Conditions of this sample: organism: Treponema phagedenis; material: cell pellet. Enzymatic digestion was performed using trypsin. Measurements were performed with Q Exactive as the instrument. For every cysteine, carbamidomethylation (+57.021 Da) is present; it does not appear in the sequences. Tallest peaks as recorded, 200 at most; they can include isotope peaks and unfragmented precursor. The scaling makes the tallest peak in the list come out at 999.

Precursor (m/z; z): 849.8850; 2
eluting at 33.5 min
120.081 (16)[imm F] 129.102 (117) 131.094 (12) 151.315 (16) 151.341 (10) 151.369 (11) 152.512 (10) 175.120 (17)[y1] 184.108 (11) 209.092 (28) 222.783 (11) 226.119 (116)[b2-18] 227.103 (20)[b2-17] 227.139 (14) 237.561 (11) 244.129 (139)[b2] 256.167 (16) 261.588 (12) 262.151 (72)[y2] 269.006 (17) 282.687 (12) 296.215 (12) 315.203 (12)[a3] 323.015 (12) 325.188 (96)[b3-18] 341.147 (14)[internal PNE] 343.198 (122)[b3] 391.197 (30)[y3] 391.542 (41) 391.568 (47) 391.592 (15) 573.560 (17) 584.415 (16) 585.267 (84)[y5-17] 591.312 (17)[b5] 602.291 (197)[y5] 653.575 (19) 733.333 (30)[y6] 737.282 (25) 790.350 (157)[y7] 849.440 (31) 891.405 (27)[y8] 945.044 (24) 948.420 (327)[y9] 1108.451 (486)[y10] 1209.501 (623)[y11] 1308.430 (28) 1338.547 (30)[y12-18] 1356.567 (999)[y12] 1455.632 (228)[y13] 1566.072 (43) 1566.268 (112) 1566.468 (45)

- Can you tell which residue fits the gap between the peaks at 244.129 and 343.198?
  Measured gap 99.069 versus residue mass 99.068: a match to valine (V).

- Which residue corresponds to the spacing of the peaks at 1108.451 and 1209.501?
  The step is 101.050; threonine (T) has residue mass 101.048 and matches it.

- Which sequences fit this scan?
  DKVFTCGTGMPNESR
Confidence: secure, 99%

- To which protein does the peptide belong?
  Periplasmic binding protein domain-containing protein (TPHV1_210032, A0A0B7GT29, Treponema phagedenis), residues 252 to 266.

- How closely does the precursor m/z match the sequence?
  We calculate m/z 849.8823, so the error is +3.1 ppm.